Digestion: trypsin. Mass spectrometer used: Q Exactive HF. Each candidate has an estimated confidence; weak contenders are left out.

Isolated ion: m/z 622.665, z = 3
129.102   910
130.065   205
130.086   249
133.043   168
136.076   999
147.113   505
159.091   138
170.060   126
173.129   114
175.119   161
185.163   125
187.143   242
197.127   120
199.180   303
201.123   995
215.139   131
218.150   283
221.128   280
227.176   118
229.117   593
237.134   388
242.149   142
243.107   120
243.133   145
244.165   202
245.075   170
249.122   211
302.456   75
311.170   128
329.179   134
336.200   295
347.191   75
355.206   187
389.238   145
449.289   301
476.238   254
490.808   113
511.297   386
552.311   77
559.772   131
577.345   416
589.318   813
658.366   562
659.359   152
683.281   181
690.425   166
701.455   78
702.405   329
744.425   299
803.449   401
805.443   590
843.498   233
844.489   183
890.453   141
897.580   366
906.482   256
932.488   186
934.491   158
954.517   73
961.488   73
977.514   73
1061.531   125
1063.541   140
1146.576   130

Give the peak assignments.
ion	m/z
y1-H2O	129.102
y1-NH3	130.086
y1	147.113
int(TI-CO)	187.143
int(TI-H2O)	197.127
int(IL-CO)	199.180
y2-NH3	201.123
int(TI)	215.139
y2	218.150
int(IL)	227.176
int(LD)	229.117
b2	237.134
int(LQ)	242.149
int(LE)	243.133
int(DE)	245.075
y3-H2O	329.179
b3	336.200
y3	347.191
b4	449.289
y4	476.238
b5	577.345
y5	589.318
b6	690.425
y6	702.405
y7	803.449
b7	805.443
y8	932.488
b8	934.491
y9	1061.531
b9	1063.541
b10-H2O	1146.576

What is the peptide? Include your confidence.
VHVLQLDEETILEEAK
Estimated probability: 0.99
Close rivals: none

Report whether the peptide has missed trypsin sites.
No.

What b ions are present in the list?
b2, b3, b4, b5, b6, b7, b8 and b9.

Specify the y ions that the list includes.
y1, y2, y3, y4, y5, y6, y7, y8 and y9.